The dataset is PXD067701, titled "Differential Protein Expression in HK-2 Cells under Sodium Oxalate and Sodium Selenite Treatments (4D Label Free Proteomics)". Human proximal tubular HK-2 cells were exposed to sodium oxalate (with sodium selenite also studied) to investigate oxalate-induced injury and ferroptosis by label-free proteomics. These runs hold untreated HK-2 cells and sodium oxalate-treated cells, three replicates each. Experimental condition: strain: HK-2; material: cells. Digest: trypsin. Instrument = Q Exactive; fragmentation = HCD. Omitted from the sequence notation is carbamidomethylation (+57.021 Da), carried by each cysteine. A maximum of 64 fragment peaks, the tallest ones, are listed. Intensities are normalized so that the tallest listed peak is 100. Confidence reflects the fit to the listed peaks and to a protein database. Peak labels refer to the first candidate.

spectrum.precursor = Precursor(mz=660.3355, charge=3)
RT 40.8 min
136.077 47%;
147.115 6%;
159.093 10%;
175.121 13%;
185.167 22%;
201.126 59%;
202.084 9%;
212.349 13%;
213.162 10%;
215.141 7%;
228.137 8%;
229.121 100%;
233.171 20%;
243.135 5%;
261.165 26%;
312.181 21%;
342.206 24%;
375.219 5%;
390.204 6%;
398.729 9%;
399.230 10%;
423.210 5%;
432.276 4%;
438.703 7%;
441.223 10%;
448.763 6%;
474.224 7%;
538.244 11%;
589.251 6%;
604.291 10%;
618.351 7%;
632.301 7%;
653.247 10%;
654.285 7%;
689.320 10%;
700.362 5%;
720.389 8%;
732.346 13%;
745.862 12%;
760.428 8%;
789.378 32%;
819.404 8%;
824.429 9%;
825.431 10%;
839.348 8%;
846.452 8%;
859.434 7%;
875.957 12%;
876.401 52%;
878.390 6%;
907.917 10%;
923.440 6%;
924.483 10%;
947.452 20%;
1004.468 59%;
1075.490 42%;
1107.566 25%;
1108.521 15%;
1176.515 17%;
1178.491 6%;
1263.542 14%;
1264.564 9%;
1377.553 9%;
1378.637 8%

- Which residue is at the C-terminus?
  Arginine, symbol R.

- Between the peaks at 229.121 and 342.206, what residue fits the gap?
  That is a gap of 113.085, so it matches leucine or isoleucine (L/I) (residue mass 113.084).

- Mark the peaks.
  136.077 -> immonium Y, 175.121 -> y1+, 201.126 -> a2+, 202.084 -> internal NS, 215.141 -> internal EL-CO, 228.137 -> internal LN, 229.121 -> b2+, 243.135 -> internal EL, 261.165 -> internal LF, 312.181 -> y2+, 342.206 -> b3+, 390.204 -> internal ELF, 423.210 -> y3-H2O+, 438.703 -> y8++, 441.223 -> y3+, 474.224 -> y9++, 538.244 -> y11++, 604.291 -> y4+, 632.301 -> y13++, 689.320 -> y14++, 732.346 -> y6+, 745.862 -> y15++, 789.378 -> y7+, 819.404 -> y16++, 876.401 -> y8+, 947.452 -> y9+, 1004.468 -> y10+, 1075.490 -> y11+

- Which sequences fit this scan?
  VELFLNSTAGASGGAYEHR (99%)

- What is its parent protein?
  Heterogeneous nuclear ribonucleoprotein H (HNRNPH1, P31943), residues 357 to 375.

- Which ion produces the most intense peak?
  The ion at m/z 229.121 is b2+, corresponding to the first 2 residues (VE), charge 1+.